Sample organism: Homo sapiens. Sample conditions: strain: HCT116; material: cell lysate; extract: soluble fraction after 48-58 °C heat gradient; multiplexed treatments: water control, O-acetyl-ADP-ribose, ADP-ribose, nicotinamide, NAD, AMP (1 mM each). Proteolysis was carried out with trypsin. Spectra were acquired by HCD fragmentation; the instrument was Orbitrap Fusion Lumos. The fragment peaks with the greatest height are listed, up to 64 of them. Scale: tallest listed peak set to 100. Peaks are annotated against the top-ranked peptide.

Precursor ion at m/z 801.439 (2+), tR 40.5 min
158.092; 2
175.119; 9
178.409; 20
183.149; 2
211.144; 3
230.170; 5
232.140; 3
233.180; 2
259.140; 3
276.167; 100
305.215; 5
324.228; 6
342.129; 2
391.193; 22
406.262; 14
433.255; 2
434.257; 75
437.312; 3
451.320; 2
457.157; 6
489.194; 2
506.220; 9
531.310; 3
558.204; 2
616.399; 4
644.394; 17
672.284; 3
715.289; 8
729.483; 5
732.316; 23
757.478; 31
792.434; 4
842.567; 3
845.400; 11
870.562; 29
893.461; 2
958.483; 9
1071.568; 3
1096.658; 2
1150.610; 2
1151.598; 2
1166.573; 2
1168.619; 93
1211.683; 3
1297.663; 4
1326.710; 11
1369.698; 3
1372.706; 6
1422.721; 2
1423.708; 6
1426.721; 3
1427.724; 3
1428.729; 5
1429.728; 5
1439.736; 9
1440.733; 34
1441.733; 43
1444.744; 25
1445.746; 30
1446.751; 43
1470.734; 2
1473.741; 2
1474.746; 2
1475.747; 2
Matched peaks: y2 (276.167); y10 (1168.619); b1 (434.257); b4 (757.478); b5 (870.562); y6 (732.316); y3 (391.193); b3 (644.394); a1 (406.262); b9 (1326.710); y7 (845.400); y8 (958.483); y4 (506.220); y1 (175.119); y6-NH3 (715.289); int. PLL (324.228); int. PEDD (457.157); intact tag (305.215); a4 (729.483); a3 (616.399); precursor-H2O++ (792.434); b8 (1211.683); y2-NH3 (259.140); b2 (531.310); y9 (1071.568); a5 (842.567); int. PL (211.144); int. PLLL (437.312); y10-H2O (1150.610); int. PL-CO (183.149); y10-NH3 (1151.598); b7 (1096.658); int. PED (342.129); int. PEDDT (558.204); y1-NH3 (158.092); y4-NH3 (489.194)
Putative IDs:
1) (+304.21)-EPLLLPEDDTR, probability 0.99
PTMs: a TMTpro tag on the N-terminus; Molecular formula: C64[13C]7H117N15[15N]2O24; Cleavages seen: 9 of 10; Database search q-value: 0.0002; From protein: Cadherin-3 (CDH3, P22223); Location: 685-695; Organism: Homo sapiens; Order taken from the database: P6-E7